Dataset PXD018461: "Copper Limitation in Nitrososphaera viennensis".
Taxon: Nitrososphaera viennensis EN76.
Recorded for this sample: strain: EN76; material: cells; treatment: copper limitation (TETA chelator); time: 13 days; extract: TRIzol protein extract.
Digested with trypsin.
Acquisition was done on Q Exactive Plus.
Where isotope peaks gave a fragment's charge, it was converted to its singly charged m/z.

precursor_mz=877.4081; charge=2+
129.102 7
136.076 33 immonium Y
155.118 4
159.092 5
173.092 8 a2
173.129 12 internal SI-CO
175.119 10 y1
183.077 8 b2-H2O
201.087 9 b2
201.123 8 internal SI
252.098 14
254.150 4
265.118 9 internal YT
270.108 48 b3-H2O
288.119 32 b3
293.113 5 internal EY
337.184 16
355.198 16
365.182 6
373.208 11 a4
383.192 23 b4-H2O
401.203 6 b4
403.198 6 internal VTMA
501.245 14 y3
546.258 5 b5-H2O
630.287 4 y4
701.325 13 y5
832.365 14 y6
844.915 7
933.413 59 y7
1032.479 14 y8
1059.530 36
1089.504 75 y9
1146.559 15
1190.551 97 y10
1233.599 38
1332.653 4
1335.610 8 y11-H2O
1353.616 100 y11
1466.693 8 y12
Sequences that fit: {"EASIYTGVTMAEYYR": "99%"}
PTMs: none | Elemental formula: C78H116N18O26S | Calculated mass: 1752.8029 Da | Error: -0.7 ppm | Cleavages seen: 12 of 14 | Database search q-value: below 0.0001 | Taxon: Nitrososphaera viennensis | Neutral mass: 1752.802 Da | Stretches of unproven order: E1-A2